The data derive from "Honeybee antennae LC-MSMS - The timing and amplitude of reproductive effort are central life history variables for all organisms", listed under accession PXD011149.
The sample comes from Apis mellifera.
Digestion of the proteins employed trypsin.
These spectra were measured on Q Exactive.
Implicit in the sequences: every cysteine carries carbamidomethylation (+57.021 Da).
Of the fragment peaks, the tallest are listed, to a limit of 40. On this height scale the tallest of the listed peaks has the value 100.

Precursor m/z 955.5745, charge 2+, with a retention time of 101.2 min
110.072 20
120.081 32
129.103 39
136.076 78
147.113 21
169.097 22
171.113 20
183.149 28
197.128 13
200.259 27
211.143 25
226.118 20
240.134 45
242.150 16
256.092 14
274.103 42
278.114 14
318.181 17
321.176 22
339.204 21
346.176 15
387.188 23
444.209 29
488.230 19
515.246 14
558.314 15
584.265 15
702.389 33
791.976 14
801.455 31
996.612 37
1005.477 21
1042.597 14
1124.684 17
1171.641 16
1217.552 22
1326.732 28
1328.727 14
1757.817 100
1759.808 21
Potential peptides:
- VIDPFTIKPLDAQLIVK (90%)
Monoisotopic mass: 1909.1288 Da; Share of listed intensity explained: 16%; Bond coverage: 4 of 16; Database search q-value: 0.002; Source protein: transketolase (550804, A0A7M7R943); Location: 536-552; Organism: Apis mellifera; Observed mass: 1909.134 Da
Explained peaks: 120.081 imm F, 129.103 y1-H2O, 147.113 y1, 791.976 y14 2+, 996.612 y9, 1124.684 b10